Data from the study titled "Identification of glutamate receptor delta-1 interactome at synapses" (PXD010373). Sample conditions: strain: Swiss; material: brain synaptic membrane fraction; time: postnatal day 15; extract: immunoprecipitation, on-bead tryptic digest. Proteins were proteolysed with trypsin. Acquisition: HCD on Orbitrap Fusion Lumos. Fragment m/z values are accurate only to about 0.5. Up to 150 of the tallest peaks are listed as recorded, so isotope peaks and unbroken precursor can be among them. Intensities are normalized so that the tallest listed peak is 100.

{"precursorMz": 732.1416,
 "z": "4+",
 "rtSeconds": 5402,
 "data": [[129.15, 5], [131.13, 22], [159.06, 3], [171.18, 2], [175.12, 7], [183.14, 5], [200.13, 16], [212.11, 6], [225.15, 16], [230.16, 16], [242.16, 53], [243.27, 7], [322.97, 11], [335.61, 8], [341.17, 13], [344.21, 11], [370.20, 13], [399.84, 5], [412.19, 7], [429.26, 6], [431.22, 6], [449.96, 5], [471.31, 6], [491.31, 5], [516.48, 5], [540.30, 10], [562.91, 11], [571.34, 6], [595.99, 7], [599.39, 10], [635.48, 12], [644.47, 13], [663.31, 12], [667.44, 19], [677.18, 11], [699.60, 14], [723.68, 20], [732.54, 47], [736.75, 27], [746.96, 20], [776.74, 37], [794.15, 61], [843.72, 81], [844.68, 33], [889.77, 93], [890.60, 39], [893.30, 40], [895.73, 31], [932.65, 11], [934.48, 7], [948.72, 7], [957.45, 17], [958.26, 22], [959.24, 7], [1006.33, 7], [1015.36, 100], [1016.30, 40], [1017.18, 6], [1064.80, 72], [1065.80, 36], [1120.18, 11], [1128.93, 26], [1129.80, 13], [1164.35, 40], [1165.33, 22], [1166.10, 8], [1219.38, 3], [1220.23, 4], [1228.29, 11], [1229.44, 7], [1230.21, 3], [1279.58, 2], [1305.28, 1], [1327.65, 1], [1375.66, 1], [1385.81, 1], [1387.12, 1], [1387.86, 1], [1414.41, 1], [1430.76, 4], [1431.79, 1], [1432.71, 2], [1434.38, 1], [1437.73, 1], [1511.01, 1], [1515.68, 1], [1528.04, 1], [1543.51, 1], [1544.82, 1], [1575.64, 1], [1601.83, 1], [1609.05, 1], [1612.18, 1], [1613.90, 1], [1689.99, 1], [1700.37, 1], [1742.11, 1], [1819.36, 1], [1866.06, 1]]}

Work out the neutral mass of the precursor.
2924.537 Da, calculated as (m/z − 1.00728) × 4.

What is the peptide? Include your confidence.
LQQTQAQVDEVVDIMRVNVDKVLER - 0.99

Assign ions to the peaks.
y1 at 175.12 | y4 at 516.48 | y5 at 644.47 | y5++ at 322.97 | y12++ at 736.75 | y12+++ at 491.31 | y13++ at 794.15 | y14++ at 843.72 | y14+++ at 562.91 | y15++ at 893.30 | y15+++ at 595.99 | y16++ at 957.45 | y17++ at 1015.36 | y17+++ at 677.18 | y18++ at 1064.80 | y19++ at 1128.93 | y20++ at 1164.35 | y20+++ at 776.74 | y21++ at 1228.29 | y23+++ at 895.73 | b2 at 242.16 | b3 at 370.20 | b4 at 471.31 | b5 at 599.39 | b7++ at 399.84 | y16-H2O++ at 948.72 | y19-H2O+++ at 746.96 | y21-H2O++ at 1219.38 | b2-NH3 at 225.15

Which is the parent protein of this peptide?
Vesicle-associated membrane protein 2 (Vamp2, P63044), residues 32 to 56.